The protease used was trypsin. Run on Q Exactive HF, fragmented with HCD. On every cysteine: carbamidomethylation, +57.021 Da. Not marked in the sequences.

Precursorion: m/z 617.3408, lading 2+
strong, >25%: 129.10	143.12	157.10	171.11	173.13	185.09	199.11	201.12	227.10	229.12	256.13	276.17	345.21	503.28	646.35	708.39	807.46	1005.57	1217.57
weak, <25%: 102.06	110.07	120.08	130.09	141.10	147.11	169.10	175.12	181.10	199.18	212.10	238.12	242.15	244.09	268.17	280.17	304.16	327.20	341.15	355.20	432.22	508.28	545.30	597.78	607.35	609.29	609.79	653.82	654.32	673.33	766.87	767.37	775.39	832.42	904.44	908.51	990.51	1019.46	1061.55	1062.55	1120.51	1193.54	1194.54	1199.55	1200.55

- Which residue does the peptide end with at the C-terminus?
  It is lysine (K).

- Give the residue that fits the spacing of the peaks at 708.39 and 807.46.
  The gap comes to 99.07. The residue that fits is valine (V), residue mass 99.07.

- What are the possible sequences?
  VEPTVTVYPTK (firm)

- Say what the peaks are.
  y1+ (147.11) | y3+ (345.21) | y4+ (508.28) | y5+ (607.35) | y6+ (708.39) | y7+ (807.46) | y8+ (908.51) | y9+ (1005.57) | y9++ (503.28) | b2+ (229.12) | y1-H2O+ (129.10) | y1-NH3+ (130.09) | y3-H2O+ (327.20) | a2+ (201.12) | immonium E (102.06)
Another precursor seems to contribute: SPAVFKPTDEETIQER/3 at m/z 616.31, with y1+ (175.12) | b2+ (185.09) | b3+ (256.13) | y2+ (304.16) | b4+ (355.20) | y3+ (432.22) | y4+ (545.30) | y5+ (646.35) | y6+ (775.39) | y7+ (904.44) | y8+ (1019.46) | y9+ (1120.51) | y10+ (1217.57)